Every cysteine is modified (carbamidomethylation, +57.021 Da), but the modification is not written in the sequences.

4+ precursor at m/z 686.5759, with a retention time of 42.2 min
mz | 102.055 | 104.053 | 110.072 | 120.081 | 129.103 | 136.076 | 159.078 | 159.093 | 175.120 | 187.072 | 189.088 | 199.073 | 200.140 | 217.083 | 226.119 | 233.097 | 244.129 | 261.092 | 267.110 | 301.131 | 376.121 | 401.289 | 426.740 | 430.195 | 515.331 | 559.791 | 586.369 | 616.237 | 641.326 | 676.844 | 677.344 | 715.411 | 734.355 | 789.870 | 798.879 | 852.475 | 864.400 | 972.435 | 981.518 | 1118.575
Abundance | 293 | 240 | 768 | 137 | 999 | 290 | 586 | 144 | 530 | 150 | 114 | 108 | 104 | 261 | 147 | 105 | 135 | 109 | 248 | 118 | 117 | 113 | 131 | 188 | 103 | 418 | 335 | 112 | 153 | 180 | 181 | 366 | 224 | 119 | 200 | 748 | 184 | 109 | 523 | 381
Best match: DAKDKLESEMEDAYHEHQ[Deamidated]ANLLR
Estimated probability: 98%
Precursor mass error: +6.9 ppm; Bonds covered: 16 of 22; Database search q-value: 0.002; Protein's organism: Homo sapiens; Residues the ladder does not order: D1-A2, K3-D4, K5-E7, S8-E9
Fragment annotation: immonium E = 102.06, immonium M = 104.05, immonium H = 110.07, immonium Y = 136.08, a2 = 159.08, y1 = 175.12, b2 = 187.07, int(ES-CO) = 189.09, int(ES-H2O) = 199.07, int(AK) = 200.14, int(ES) = 217.08, int(EM-CO) = 233.10, int(KD) = 244.13, int(EM) = 261.09, int(HE) = 267.11, int(YH) = 301.13, int(MED) = 376.12, y3 = 401.29, y7(2+) = 426.74, b4 = 430.20, y4 = 515.33, y9(2+) = 559.79, y5 = 586.37, y10(2+) = 641.33, y11(2+) = 676.84, y11(2+) M+1 = 677.34, y6 = 715.41, y12(2+) = 734.36, y13-H2O(2+) = 789.87, y13(2+) = 798.88, y7 = 852.48, y14(2+) = 864.40, y16(2+) = 972.44, y8 = 981.52, y9 = 1118.58

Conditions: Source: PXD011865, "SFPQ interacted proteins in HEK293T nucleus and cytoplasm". The material is from Homo sapiens. Sample conditions: strain: HEK293T; material: nuclear fraction; extract: anti-SFPQ immunoprecipitation. The sample was digested using trypsin. Spectra from LTQ Orbitrap Elite, fragmentation method HCD.